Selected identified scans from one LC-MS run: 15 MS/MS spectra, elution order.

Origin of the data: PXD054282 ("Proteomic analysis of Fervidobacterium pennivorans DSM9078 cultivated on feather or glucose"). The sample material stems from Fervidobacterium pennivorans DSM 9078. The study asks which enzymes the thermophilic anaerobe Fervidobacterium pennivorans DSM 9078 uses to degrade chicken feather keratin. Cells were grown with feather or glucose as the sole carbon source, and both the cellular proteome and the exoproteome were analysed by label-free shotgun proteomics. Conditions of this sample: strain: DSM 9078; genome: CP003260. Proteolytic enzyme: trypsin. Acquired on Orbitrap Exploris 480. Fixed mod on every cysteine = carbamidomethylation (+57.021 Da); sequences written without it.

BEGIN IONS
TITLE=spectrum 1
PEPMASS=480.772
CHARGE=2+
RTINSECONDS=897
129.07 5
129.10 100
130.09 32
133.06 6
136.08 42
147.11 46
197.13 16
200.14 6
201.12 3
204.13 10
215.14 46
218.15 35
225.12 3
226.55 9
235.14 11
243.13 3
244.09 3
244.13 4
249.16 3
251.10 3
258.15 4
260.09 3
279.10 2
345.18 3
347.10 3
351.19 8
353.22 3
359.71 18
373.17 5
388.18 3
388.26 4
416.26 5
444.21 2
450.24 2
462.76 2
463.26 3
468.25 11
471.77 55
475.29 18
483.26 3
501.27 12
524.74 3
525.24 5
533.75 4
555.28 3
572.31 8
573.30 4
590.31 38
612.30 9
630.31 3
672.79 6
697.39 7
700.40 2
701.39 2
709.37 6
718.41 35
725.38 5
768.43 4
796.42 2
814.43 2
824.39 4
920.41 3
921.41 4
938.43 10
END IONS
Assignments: y1-H2O (129.10) | y1-NH3 (130.09) | y1 (147.11) | y2-H2O (200.14) | y2-NH3 (201.12) | a2 (215.14) | y2 (218.15) | b2-H2O (225.12) | b2 (243.13) | int. KD (244.13) | int. SGI (258.15) | int. DSG (260.09) | y7-NH3^2 (351.19) | b3-H2O (353.22) | y7^2 (359.71) | int. DSGI (373.17) | int. KDSG (388.18) | y4 (388.26) | b4-H2O (468.25) | precursor-H2O^2 (471.77) | y5 (475.29) | b5-H2O (555.28) | y6-H2O (572.31) | y6 (590.31) | b6-H2O (612.30) | b6 (630.31) | y7-H2O (700.40) | y7 (718.41) | b7-H2O (725.38) | b8-H2O (796.42) | b8 (814.43)
ID: EIKDSGIAK (firm)
Mods: none | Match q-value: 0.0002 | From protein: ABC-type sugar transport system, periplasmic component (Ferpe_1216, H9UCR1) | Protein's organism: Fervidobacterium pennivorans | Precursor neutral mass: 959.529 Da

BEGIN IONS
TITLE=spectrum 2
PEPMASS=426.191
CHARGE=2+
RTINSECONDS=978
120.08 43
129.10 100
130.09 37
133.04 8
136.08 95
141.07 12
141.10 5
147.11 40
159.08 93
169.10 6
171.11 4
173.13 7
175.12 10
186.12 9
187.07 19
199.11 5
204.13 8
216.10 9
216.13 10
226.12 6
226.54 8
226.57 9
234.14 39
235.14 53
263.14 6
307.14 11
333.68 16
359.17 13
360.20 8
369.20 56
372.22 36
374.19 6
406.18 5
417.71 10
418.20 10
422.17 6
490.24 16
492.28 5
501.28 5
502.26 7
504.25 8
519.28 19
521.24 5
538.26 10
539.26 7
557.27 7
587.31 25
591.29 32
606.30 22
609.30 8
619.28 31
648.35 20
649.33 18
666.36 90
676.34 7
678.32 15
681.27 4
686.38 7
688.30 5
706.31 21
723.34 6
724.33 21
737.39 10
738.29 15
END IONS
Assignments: y1-H2O (129.10) | y1-NH3 (130.09) | C(cam) immonium (133.04) | y1 (147.11) | b2 (171.11) | y2 (307.14) | y3 (422.17) | y4 (521.24) | y5 (681.27) | y6 (738.29)
ID: IGCVDCK (good)
Mods: only the fixed ones | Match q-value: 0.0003 | From protein: Tryptophan--tRNA ligase (Ferpe_1523, H9UDJ8) | Protein's organism: Fervidobacterium pennivorans | Precursor neutral mass: 850.367 Da

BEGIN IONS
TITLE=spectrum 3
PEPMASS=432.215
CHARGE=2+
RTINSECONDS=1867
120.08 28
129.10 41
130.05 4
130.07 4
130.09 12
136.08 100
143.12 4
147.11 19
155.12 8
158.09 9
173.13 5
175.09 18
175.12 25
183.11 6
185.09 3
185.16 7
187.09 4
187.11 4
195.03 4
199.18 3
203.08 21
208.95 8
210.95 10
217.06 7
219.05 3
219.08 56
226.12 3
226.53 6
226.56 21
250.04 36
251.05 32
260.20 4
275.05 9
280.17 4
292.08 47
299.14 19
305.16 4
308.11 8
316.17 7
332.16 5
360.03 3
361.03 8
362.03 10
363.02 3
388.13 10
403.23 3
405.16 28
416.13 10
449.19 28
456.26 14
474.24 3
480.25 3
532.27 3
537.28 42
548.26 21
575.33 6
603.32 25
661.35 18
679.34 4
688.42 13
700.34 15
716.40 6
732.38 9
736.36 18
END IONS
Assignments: y1-NH3 (158.09) | a2 (175.09) | y1 (175.12) | b2 (203.08) | b3 (316.17) | y4 (449.19) | y5 (548.26) | y6 (661.35) | y7 (732.38)
ID: MALVGCGR (firm)
Mods: only the fixed ones | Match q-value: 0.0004 | From protein: Dehydrogenase (Ferpe_2053, H9UF06) | Protein's organism: Fervidobacterium pennivorans | Precursor neutral mass: 862.415 Da

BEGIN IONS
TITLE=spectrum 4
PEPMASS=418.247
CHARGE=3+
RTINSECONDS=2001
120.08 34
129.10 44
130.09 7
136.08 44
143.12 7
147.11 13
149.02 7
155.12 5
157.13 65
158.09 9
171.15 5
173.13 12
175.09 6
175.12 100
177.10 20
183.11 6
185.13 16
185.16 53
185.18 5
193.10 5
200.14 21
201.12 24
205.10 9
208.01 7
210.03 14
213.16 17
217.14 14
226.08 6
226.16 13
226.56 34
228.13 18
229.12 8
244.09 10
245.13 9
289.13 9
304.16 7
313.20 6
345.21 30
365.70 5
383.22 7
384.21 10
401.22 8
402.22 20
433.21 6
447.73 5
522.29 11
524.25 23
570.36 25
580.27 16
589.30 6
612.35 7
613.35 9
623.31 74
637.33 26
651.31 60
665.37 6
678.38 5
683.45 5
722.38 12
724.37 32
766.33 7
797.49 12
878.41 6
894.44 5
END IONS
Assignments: y1-H2O (129.10) | y1-NH3 (130.09) | y1 (147.11) | a2 (201.12) | b2 (229.12) | y3 (345.21) | y5 (570.36) | b6-H2O (665.37) | y6 (683.45) | y7 (797.49)
ID: VENLNIPKPTK (good)
Mods: none | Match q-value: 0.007 | From protein: Phosphoribosylformylglycinamidine synthase subunit PurL (purL, H9UD59) | Protein's organism: Fervidobacterium pennivorans | Precursor neutral mass: 1251.719 Da

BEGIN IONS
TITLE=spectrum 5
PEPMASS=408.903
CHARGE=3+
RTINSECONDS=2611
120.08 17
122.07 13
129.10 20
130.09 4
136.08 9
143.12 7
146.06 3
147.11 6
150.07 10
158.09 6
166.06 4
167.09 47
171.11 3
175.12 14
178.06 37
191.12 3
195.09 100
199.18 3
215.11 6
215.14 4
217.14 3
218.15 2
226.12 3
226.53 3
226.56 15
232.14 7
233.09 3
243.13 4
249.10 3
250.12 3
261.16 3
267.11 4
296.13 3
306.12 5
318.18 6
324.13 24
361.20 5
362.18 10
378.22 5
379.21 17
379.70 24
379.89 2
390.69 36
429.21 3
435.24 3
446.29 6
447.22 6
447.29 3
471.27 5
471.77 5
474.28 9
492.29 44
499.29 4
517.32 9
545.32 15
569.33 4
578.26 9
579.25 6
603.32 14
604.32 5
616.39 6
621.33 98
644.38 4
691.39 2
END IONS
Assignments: y1-H2O (129.10) | y1-NH3 (130.09) | y1 (147.11) | y2 (218.15) | y7^2 (378.22) | y9^2 (499.29)
ID: GGLLEHSLTVAK (good)
Mods: none | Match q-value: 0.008 | From protein: Domain HDIG-containing protein (Ferpe_1269, H9UCV6) | Protein's organism: Fervidobacterium pennivorans | Precursor neutral mass: 1223.687 Da

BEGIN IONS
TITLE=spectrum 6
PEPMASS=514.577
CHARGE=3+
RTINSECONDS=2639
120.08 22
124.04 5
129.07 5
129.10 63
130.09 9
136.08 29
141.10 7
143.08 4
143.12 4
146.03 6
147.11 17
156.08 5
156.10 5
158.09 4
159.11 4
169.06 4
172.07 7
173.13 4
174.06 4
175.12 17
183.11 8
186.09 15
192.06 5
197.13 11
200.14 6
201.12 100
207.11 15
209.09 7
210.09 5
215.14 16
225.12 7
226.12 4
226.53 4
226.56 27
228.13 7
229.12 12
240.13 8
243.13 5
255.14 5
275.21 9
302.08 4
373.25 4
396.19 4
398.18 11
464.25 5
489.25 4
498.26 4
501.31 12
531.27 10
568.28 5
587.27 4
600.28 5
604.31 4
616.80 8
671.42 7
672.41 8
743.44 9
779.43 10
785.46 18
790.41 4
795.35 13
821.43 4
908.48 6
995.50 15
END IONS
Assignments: F immonium (120.08) | y1-H2O (129.10) | y1-NH3 (130.09) | y1 (147.11) | a2 (201.12) | b2 (229.12) | y2 (275.21) | y8-H2O^2 (489.25) | y8^2 (498.26) | y10-CH4SO^2 (568.28) | y10^2 (600.28) | y6 (779.43) | y7 (908.48) | y8 (995.50)
ID: DLNGM(ox)SEDEFLKK (firm)
Mods: oxidation on M5 | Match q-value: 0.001 | From protein: DUF1015 domain-containing protein (Ferpe_0324, H9UAC2) | Protein's organism: Fervidobacterium pennivorans | Precursor neutral mass: 1540.709 Da

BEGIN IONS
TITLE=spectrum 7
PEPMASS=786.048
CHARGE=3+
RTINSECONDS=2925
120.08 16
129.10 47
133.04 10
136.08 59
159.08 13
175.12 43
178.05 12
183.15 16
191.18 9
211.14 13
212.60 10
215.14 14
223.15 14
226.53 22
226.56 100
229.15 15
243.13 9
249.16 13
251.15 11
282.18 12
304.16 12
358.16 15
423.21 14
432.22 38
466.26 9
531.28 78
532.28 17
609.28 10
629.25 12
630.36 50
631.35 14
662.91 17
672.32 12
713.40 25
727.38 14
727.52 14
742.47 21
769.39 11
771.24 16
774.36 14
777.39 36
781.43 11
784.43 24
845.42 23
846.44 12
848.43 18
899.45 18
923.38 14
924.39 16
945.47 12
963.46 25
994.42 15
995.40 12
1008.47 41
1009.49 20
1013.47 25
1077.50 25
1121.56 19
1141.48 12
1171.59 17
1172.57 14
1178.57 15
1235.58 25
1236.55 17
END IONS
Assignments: Y immonium (136.08) | int. GT (159.08) | y1 (175.12) | b3-NH3 (282.18) | y2 (304.16) | b9^2 (423.21) | y3 (432.22) | y4 (531.28) | y11-H2O^2 (609.28) | y5 (630.36) | y6 (777.39) | y7-CH4SO (784.43) | b9 (845.42) | y7 (848.43) | y8-CH4SO (899.45) | y8 (963.46) | b10 (1008.47) | y9 (1077.50) | b11 (1121.56) | b12 (1178.57) | y11 (1235.58)
ID: IKGAGGM(ox)VDYLGTNDAM(ox)VVQER (firm)
Mods: oxidation on M7 and oxidation on M17 | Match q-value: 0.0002 | From protein: Probable butyrate kinase (buk, H9UAE4) | Protein's organism: Fervidobacterium pennivorans | Precursor neutral mass: 2355.122 Da

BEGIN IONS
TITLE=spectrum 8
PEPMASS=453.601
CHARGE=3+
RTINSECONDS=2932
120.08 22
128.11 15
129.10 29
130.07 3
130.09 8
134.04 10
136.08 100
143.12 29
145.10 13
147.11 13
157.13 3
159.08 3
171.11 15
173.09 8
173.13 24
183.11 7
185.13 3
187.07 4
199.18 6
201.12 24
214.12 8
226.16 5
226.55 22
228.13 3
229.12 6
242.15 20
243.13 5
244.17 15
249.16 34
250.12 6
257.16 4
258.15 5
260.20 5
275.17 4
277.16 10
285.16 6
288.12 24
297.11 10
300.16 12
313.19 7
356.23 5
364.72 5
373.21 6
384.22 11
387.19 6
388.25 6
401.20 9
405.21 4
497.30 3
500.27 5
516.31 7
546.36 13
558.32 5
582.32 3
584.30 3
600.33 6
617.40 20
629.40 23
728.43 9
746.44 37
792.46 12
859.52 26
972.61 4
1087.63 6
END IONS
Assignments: y1-H2O (129.10) | y1-NH3 (130.09) | y1 (147.11) | a2 (173.13) | b2-H2O (183.11) | b2 (201.12) | a3 (244.17) | y2 (260.20) | int. TAD (288.12) | int. ADI (300.16) | y7-H2O^2 (364.72) | b4 (387.19) | int. TADI (401.20) | b5 (500.27) | y5 (546.36) | y6 (617.40) | y7-H2O (728.43) | y7 (746.44) | y8 (859.52) | y9 (972.61) | y10 (1087.63)
ID: VTADIIEAGTKLK (firm)
Mods: none | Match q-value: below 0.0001 | From protein: Phosphoglycerate dehydrogenase-like oxidoreductase (Ferpe_0341, H9UAD9) | Protein's organism: Fervidobacterium pennivorans | Precursor neutral mass: 1357.781 Da
Apparently also in the isolation window: LYLQIQK, 2+, precursor 453.28. Ions: y2 (275.17) | b2 (277.16) | y3 (388.25) | y4 (516.31) | y5 (629.40) | y6 (792.46)

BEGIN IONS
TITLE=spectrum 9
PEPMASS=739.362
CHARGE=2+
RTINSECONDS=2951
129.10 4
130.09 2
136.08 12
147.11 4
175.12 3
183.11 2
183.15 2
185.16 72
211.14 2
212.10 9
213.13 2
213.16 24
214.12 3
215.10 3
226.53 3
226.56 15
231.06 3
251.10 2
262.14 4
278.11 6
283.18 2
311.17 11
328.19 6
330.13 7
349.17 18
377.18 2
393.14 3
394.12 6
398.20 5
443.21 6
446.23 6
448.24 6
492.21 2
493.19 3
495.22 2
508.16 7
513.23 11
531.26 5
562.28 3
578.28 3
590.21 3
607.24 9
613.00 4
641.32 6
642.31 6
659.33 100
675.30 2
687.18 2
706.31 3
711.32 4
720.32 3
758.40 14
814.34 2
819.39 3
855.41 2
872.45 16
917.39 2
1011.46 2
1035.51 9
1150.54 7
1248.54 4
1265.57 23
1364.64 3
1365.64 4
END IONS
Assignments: y1-H2O (129.10) | y1-NH3 (130.09) | Y immonium (136.08) | y1 (147.11) | a2 (185.16) | int. PN (212.10) | b2 (213.16) | int. NV (214.12) | int. VD (215.10) | int. DD (231.06) | y2 (262.14) | int. YN (278.11) | int. NVP (311.17) | b3 (328.19) | int. VDD (330.13) | y3 (349.17) | int. DYN (393.14) | int. DDY (394.12) | int. PNVS (398.20) | b4 (443.21) | y4 (448.24) | int. DYNV (492.21) | int. VDDY (493.19) | int. PNVSD (513.23) | y5 (562.28) | y6-H2O (641.32) | y6-NH3 (642.31) | y6 (659.33) | b6 (720.32) | y7 (758.40) | b7 (819.39) | y8-NH3 (855.41) | y8 (872.45) | y9 (1035.51) | y10 (1150.54) | y11-NH3 (1248.54) | y11 (1265.57) | y12 (1364.64) | y12 13C (1365.64)
ID: IVDDYNVPNVSDK (firm)
Mods: none | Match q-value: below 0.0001 | From protein: UDP-N-acetylglucosamine 2-epimerase (Ferpe_0106, H9U9S5) | Protein's organism: Fervidobacterium pennivorans | Precursor neutral mass: 1476.709 Da

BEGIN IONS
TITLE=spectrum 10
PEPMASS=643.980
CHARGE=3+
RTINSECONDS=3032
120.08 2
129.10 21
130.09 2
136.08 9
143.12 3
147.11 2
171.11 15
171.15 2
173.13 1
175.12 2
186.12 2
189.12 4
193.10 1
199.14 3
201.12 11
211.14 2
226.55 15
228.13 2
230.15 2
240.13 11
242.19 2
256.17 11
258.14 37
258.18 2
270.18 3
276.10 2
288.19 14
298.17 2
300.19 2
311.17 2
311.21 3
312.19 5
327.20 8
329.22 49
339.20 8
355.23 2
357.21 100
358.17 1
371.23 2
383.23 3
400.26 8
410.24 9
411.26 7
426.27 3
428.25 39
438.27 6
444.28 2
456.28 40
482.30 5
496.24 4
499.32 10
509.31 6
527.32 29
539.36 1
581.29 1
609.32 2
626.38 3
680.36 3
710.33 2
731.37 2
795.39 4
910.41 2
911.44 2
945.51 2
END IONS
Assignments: y1-H2O (129.10) | y1-NH3 (130.09) | Y immonium (136.08) | y1 (147.11) | b2 (242.19) | y2-H2O (258.14) | b5^2 (270.18) | y4 (496.24) | b5 (539.36) | y5 (609.32) | y6 (680.36) | y7 (795.39) | y8 (910.41)
ID: KIPTVM(ox)GNYDDAIGYEK (good)
Mods: oxidation on M6 | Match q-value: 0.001 | From protein: Phosphoesterase (Ferpe_0263, H9UA66) | Protein's organism: Fervidobacterium pennivorans | Precursor neutral mass: 1928.918 Da

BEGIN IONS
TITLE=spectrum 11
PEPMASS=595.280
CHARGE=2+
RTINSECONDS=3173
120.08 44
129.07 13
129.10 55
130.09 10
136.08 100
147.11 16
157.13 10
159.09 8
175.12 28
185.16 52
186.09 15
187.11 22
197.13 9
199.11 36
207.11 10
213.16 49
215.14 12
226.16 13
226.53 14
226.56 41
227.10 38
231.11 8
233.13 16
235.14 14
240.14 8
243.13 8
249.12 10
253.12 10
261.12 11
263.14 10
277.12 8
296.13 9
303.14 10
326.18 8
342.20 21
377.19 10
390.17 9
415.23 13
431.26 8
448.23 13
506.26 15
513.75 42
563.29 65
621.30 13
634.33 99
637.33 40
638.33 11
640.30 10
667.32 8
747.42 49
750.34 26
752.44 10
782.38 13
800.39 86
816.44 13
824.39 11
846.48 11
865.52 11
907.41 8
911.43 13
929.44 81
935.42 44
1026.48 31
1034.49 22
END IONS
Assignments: Y immonium (136.08) | y1 (175.12) | a2 (233.13) | b2 (261.12) | b3 (390.17) | y8^2 (513.75) | y5 (637.33) | y6-H2O (782.38) | y6 (800.39) | y7-H2O (911.43) | y7 (929.44) | y8 (1026.48)
ID: YPEYGEYIR (firm)
Mods: none | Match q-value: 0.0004 | From protein: Haloacid dehalogenase superfamily protein, subfamily IA, variant 3 with third motif having DD or ED (Ferpe_0734, H9UBG1) | Protein's organism: Fervidobacterium pennivorans | Precursor neutral mass: 1188.545 Da

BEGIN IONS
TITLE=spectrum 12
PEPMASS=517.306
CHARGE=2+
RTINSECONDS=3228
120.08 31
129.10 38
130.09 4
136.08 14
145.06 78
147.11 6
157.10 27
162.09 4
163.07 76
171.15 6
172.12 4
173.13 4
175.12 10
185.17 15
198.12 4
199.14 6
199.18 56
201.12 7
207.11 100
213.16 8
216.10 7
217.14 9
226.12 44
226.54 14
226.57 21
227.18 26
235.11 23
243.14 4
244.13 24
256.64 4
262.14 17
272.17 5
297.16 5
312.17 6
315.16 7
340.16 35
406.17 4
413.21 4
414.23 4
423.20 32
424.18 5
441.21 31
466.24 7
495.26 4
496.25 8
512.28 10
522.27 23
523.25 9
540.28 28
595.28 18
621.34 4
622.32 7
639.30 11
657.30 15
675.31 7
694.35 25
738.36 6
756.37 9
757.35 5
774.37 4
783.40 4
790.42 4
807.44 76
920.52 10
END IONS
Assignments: Y immonium (136.08) | y1 (175.12) | a2 (199.18) | b2 (227.18) | y3 (466.24) | y4 (595.28) | y5 (694.35) | y6 (807.44) | y7 (920.52)
ID: IILVEQYR (firm)
Mods: none | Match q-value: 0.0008 | From protein: NTP pyrophosphohydrolase (Ferpe_1031, H9UC96) | Protein's organism: Fervidobacterium pennivorans | Precursor neutral mass: 1032.597 Da

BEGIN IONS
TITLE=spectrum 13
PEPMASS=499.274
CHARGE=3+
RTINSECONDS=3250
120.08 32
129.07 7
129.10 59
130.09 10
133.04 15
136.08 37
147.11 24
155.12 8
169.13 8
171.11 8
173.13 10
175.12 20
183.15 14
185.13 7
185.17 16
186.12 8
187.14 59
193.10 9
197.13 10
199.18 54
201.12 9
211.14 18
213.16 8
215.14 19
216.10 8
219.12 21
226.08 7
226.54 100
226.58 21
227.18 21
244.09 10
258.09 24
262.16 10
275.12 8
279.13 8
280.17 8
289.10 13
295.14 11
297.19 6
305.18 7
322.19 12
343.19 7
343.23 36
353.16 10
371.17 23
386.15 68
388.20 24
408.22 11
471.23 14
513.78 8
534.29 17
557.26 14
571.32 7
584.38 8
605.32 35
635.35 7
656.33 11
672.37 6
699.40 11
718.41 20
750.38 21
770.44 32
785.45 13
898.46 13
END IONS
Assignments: y1 (175.12) | a2 (216.10) | b2-H2O (226.08) | b2 (244.09) | y4^2 (279.13) | y8^2 (513.78) | y4 (557.26) | y5 (656.33) | y7 (898.46)
ID: NEIIKEIVHNMR (good)
Mods: none | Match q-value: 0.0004 | From protein: CRISPR-associated protein, Cmr6 family (Ferpe_1532, H9UDK7) | Protein's organism: Fervidobacterium pennivorans | Precursor neutral mass: 1494.800 Da

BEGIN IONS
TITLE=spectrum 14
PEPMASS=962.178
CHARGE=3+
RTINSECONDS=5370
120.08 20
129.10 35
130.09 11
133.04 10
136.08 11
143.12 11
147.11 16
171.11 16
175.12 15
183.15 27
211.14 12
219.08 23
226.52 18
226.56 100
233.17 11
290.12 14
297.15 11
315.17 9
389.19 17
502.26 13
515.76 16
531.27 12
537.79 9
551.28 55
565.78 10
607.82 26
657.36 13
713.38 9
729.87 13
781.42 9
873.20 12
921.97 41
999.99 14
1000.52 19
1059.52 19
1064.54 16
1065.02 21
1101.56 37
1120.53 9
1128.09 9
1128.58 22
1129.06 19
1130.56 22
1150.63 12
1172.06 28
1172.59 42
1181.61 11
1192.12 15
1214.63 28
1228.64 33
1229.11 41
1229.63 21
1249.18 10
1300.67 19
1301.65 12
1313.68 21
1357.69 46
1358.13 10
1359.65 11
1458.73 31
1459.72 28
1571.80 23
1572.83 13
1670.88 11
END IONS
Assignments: F immonium (120.08) | y1-H2O (129.10) | y1-NH3 (130.09) | Y immonium (136.08) | int. AV-CO (143.12) | y1 (147.11) | int. AV (171.11) | b2 (219.08) | b3 (290.12) | int. KGE (315.17) | b4 (389.19) | b5 (502.26) | b10^2 (515.76) | b11^2 (551.28) | y9^2 (565.78) | b12^2 (607.82) | b13^2 (657.36) | y13^2 (729.87) | y6 (781.42) | y8 (1059.52) | b11 (1101.56) | y21^2 (1128.09) | y9 (1130.56) | b23-NH3^2 (1172.59) | y22^2 (1192.12) | b12 (1214.63) | y11 (1300.67) | y12 (1357.69) | y13 (1458.73) | y14 (1571.80) | y15 (1670.88)
ID: M(ox)AAVLKGEVDAIVLTGGLAYDKEFMVK (firm)
Mods: oxidation on M1 | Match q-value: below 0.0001 | From protein: Probable butyrate kinase (buk, H9UAE4) | Protein's organism: Fervidobacterium pennivorans | Precursor neutral mass: 2883.512 Da

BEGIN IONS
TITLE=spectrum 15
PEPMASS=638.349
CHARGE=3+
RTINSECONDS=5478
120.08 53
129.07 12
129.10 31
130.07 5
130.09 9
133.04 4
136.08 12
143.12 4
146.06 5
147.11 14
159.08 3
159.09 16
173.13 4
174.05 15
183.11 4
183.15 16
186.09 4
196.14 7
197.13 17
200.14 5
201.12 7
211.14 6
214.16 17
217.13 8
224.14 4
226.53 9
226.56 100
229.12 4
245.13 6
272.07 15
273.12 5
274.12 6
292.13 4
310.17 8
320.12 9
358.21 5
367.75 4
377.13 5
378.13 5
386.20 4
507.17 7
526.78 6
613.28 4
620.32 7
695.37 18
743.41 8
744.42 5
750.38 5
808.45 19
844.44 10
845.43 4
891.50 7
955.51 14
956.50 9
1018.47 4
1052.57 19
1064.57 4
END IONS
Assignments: F immonium (120.08) | y1-H2O (129.10) | y1-NH3 (130.09) | Y immonium (136.08) | y1 (147.11) | W immonium (159.09) | a2 (214.16) | b2-H2O (224.14) | int. SAN (273.12) | y2 (310.17) | int. PFL (358.21) | int. LSAN (386.20) | y9^2 (526.78) | y6 (695.37) | y7 (808.45) | b7-NH3 (844.44) | y8 (955.51) | y9 (1052.57)
ID: QISWAKFPFLSANIYK (good)
Mods: none | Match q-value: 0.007 | From protein: 5'-nucleotidase/2',3'-cyclic phosphodiesterase-like hydrolase (Ferpe_0915, H9UBY3) | Protein's organism: Fervidobacterium pennivorans | Precursor neutral mass: 1912.025 Da